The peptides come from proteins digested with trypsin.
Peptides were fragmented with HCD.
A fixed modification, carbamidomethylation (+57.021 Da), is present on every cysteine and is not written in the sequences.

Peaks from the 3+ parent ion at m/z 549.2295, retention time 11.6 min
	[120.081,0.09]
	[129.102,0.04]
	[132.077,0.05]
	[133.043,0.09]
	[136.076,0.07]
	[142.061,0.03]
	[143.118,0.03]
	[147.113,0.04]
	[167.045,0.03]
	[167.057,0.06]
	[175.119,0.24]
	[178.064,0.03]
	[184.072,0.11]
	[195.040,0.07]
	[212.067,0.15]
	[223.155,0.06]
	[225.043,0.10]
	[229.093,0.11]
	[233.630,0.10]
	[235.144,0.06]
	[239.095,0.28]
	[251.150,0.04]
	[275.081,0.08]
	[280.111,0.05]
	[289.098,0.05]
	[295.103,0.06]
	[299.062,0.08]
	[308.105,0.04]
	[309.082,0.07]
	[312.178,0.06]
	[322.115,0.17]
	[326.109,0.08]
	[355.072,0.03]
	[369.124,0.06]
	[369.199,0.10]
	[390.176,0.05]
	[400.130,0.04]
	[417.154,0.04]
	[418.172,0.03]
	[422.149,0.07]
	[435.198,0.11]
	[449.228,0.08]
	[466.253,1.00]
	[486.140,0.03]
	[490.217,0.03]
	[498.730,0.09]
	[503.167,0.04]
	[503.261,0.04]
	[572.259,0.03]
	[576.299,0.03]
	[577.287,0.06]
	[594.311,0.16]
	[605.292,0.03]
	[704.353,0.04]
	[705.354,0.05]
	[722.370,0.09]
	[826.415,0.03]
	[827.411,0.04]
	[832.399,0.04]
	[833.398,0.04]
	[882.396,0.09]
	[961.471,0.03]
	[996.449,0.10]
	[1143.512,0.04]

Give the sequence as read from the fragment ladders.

Neutral precursor mass: 1644.667 Da, from m/z 549.2295 at charge 3+.

y fragments, read from the C-terminus, starting with one water and one proton (19.018):
y1 175.119: +156.101 = R
y2 312.178: +137.059 = H
y3 369.199: +57.021 = G
y4 466.253: +97.054 = P
y5 594.311: +128.058 = Q
y6 722.370: +128.059 = Q
y7 882.396: +160.026 = C(+57.02)
y8 996.449: +114.053 = N
y9 1143.512: +147.063 = F
The whole peptide (MH+) lies 502.16 above the last y ion, matching an unread stretch

b series read N-terminus first; origin at a proton (1.007):
b2 229.093: +228.086 = a gap that fits M + P, or N + N (order open)
b4 503.167: +274.074 = a gap that fits C(+57.02) + N (order open)

Sequence with mass gaps: {228.086}{274.074}FNCQQPGHR.

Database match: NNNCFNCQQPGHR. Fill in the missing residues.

228.086 = NN (calculated 228.086)
274.074 = NC(cam) (calculated 274.074)
Calculated mass 1644.663 Da; observed 1644.667 Da.

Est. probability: 99%
Assignments: 175.119 is y1 | 312.178 is y2 | 369.199 is y3 | 466.253 is y4 | 233.630 is y4^2+ | 594.311 is y5 | 722.370 is y6 | 882.396 is y7 | 996.449 is y8 | 498.730 is y8^2+ | 1143.512 is y9 | 572.259 is y9^2+ | 229.093 is b2 | 503.167 is b4 | 449.228 is y4-17 | 577.287 is y5-17 | 490.217 is y8-17^2+ | 212.067 is b2-17 | 326.109 is b3-17 | 486.140 is b4-17 | 275.081 is internal NC | 280.111 is internal CF-28 | 289.098 is internal CQ | 308.105 is internal CF | 417.154 is internal CQQ | 422.149 is internal NCF | 120.081 is immonium F | 133.043 is immonium C(cam)